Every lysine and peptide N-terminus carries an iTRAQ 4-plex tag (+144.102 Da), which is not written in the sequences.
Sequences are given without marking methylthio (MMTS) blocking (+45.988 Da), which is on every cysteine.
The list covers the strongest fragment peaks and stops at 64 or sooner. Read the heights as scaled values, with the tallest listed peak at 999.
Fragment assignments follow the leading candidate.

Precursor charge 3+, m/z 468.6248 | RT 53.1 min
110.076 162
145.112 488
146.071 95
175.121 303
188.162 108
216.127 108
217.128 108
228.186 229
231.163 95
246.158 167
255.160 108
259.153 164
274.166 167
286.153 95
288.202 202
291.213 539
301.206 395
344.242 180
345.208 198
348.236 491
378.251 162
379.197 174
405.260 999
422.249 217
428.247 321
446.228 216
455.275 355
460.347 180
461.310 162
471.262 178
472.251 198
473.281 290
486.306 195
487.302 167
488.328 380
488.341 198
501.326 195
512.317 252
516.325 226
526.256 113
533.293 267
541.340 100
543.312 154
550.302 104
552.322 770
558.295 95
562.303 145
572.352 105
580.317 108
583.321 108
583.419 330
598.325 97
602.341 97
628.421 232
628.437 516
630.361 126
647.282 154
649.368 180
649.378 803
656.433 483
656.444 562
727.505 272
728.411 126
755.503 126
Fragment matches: 291.213 -> y1, 348.236 -> y2, 405.260 -> y3, 552.322 -> y4, 649.378 -> y5, 488.341 -> b2, 656.433 -> b4, 755.503 -> b5, 378.251 -> b5²⁺, 460.347 -> a2, 628.437 -> a4, 727.505 -> a5
Plausible peptides:
- AKPAVPFGGK (99%)
Modifications: only the fixed ones | Elemental formula: C58[13C]9H110N15[15N]3O14 | Theoretical neutral mass: 1402.8662 Da | Error: -9.7 ppm | Explained intensity: 35% | Bond coverage: 7 of 9 | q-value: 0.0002 | Precursor neutral mass: 1402.853 Da

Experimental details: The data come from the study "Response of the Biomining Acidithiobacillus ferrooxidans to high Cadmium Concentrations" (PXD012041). The sample material stems from Acidithiobacillus ferrooxidans ATCC 53993. The sample: strain: ATCC 53993; material: cells; itraq mix: control (114), adapted to 100 mM CdSO4 (115), 60 min shock in 75 mM CdSO4 (116). The proteins had been digested by trypsin. Instrument for these spectra: TripleTOF 5600.